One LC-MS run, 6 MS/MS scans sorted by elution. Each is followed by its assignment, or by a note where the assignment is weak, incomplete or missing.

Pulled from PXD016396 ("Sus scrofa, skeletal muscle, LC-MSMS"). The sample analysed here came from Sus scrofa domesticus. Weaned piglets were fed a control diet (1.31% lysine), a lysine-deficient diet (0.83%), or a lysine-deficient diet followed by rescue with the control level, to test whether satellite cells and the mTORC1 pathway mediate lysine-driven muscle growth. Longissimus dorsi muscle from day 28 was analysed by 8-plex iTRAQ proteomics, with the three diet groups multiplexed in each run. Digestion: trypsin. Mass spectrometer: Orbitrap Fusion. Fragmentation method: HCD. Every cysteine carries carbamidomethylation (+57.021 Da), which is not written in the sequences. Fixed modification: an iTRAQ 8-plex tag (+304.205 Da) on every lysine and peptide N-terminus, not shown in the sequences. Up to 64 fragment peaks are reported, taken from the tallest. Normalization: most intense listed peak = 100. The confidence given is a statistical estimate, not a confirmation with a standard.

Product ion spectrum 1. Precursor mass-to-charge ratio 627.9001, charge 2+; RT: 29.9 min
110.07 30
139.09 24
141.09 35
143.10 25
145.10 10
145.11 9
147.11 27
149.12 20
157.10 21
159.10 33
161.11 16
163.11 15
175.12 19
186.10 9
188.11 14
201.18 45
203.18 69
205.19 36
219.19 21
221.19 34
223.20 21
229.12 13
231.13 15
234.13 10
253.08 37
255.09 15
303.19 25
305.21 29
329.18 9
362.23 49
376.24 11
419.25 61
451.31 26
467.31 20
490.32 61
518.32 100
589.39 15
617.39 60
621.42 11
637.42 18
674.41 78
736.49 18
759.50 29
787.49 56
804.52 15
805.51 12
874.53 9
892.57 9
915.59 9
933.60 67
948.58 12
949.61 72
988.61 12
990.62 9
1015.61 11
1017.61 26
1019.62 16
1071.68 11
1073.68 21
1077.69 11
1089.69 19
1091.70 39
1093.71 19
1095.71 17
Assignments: b1 at 362.23 | b2 at 419.25 | y1 at 451.31 | a3 at 490.32 | b3 at 518.32 | a4 at 589.39 | b4 at 617.39 | y3 at 637.42 | y4 at 736.49 | y6 at 892.57
Match: GGVVVSK as its M+1 isotope
Chance of being right: 95%
Other possibilities: n/a
Formula: C42[13C]14H100N14[15N]2O15
Precursor neutral mass: 1253.786 Da (M+1 peak)

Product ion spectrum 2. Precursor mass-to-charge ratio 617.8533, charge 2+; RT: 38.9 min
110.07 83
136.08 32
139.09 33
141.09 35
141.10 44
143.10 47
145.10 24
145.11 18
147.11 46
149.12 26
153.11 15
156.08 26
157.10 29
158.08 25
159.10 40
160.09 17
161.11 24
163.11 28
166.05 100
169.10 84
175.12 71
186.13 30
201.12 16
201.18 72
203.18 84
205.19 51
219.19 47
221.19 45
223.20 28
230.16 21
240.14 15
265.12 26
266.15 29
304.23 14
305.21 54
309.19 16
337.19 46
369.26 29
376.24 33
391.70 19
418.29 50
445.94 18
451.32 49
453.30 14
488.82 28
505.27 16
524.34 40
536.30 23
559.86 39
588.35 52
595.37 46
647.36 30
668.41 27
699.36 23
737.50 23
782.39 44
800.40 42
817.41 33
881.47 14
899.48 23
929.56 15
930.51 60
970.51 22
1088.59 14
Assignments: no assignments
Match: no reliable match
Precursor neutral mass: 1233.692 Da

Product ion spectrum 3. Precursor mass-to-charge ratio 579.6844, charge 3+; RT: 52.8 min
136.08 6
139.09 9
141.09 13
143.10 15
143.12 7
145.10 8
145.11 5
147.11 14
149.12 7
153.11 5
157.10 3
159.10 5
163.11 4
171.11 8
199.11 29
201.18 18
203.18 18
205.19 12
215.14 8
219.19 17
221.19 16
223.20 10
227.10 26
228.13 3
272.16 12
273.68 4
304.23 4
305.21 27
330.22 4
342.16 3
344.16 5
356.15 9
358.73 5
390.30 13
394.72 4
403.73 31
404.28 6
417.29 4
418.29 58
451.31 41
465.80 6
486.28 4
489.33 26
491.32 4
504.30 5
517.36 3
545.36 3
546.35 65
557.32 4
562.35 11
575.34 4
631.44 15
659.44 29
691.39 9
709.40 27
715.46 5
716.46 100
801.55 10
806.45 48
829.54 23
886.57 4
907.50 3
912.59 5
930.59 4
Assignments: int. GL-CO at 143.12 | int. GL at 171.11 | int. TP at 199.11 | int. LT at 215.14 | int. PE at 227.10 | int. GLG at 228.13 | int. GLT at 272.16 | int. PEE at 356.15 | a1 at 390.30 | y4-H2O++ at 394.72 | y4++ at 403.73 | b1 at 418.29 | y1 at 451.31 | b2 at 489.33 | b3 at 546.35 | y2-H2O at 562.35 | a4 at 631.44 | b4 at 659.44 | y3-H2O at 691.39 | y3 at 709.40 | b5 at 716.46 | a6 at 801.55 | y4 at 806.45 | b6 at 829.54 | y5 at 907.50 | b7-H2O at 912.59 | b7 at 930.59
Match: IAGLGLTPEEK as its M+1 isotope
Chance of being right: 99%
Other possibilities: n/a
Formula: C64[13C]14H134N18[15N]2O23
Precursor neutral mass: 1736.031 Da (M+1 peak)

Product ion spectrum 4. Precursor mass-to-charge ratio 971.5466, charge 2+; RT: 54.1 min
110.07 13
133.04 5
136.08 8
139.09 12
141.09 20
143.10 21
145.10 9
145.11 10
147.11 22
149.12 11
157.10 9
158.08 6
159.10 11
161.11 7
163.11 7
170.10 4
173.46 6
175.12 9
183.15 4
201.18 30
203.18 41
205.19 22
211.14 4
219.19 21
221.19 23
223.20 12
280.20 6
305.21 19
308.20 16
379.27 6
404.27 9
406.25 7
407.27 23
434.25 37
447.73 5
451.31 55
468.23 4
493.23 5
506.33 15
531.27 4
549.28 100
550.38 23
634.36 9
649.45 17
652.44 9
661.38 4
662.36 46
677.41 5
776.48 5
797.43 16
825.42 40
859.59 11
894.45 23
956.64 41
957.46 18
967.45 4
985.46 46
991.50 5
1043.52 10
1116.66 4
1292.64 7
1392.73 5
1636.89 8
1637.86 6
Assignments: imm(C(cam)) at 133.04 | imm(Y) at 136.08 | int. PI-CO at 183.15 | int. PI at 211.14 | tag ion at 305.21 | int. PPI at 308.20 | int. PPIV at 407.27 | b1 at 434.25 | y1 at 451.31 | b2-H2O at 531.27 | b2 at 549.28 | y2 at 550.38 | y3 at 649.45 | b3 at 662.36 | a4 at 797.43 | b4 at 825.42 | y5 at 859.59 | y6 at 956.64 | a5 at 957.46 | b5-H2O at 967.45 | b5 at 985.46 | y7 at 1116.66 | b8 at 1292.64
Match: EDLYCPPIVVK as its M+1 isotope
Chance of being right: 99%
Other possibilities: n/a
Formula: C75[13C]14H145N19[15N]2O24S
Precursor neutral mass: 1941.079 Da (M+1 peak)

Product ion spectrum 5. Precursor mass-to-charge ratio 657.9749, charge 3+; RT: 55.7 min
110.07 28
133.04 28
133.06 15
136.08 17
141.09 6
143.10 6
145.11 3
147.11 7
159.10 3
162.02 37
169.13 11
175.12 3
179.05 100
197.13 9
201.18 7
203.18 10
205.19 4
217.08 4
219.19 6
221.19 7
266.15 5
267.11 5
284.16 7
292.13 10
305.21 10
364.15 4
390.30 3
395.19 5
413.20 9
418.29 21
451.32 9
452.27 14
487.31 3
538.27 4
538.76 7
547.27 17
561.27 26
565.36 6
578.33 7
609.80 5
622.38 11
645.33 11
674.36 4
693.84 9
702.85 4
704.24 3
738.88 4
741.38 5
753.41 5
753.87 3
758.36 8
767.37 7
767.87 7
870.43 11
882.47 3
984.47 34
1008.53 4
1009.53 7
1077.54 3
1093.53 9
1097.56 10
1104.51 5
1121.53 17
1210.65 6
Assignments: imm(H) at 110.07 | imm(C(cam)) at 133.04 | imm(Y) at 136.08 | int. PV-CO at 169.13 | y1 at 179.05 | int. PV at 197.13 | int. SE at 217.08 | int. PVS-H2O at 266.15 | int. PVS at 284.16 | y2 at 292.13 | a1 at 390.30 | int. PVSE at 413.20 | b1 at 418.29 | b6++ at 561.27 | b2 at 578.33 | b7++ at 609.80 | b9-H2O++ at 693.84 | b9++ at 702.85 | b3 at 741.38 | b10-H2O++ at 758.36 | b10++ at 767.37 | b10++ iso1 at 767.87 | b4 at 870.43 | b5 at 984.47 | a6 at 1093.53 | b6-NH3 at 1104.51 | b6 at 1121.53
Match: ICYENHPVSEFIC
Chance of being right: 99%
Other possibilities: n/a
Formula: C80[13C]7H130N21[15N]O26S2
Precursor neutral mass: 1970.903 Da
Termini: one end was not made by the enzyme

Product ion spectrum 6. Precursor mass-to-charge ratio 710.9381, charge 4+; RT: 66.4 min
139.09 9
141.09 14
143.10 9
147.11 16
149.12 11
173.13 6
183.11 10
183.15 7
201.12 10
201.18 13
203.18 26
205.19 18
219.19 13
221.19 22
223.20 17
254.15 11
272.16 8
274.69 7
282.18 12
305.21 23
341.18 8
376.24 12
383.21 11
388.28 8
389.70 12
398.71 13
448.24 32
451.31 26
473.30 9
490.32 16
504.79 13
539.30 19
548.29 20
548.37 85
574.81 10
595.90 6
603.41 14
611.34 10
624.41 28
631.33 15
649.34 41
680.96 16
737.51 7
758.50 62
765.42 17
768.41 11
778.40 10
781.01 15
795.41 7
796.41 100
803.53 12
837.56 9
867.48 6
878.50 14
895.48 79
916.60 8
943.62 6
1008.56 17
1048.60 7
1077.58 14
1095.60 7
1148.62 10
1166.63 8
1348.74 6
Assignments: int. LS-CO at 173.13 | int. LS-H2O at 183.11 | int. LS at 201.12 | int. LSA-H2O at 254.15 | int. LSA at 272.16 | y2++ at 274.69 | b1 at 376.24 | y1 at 451.31 | int. GK at 490.32 | b3 at 548.29 | y2 at 548.37 | y5++ at 595.90 | int. LGK at 603.41 | y6++ at 624.41 | b4-H2O at 631.33 | b4 at 649.34 | y7++ at 680.96 | y8++ at 737.51 | y4 at 758.50 | a5 at 768.41 | b5-H2O at 778.40 | y9++ at 781.01 | b5 at 796.41 | y10++ at 837.56 | a6 at 867.48 | b6 at 895.48 | b7 at 1008.56 | b8-H2O at 1077.58 | b8 at 1095.60 | b9-H2O at 1148.62 | b9 at 1166.63 | b11-H2O at 1348.74
Match: AGDTFVLSAISILGKPLPK as its M+1 isotope
Chance of being right: 99%
Other possibilities: n/a
Formula: C111[13C]21H223N30[15N]3O34
Precursor neutral mass: 2839.723 Da (M+1 peak)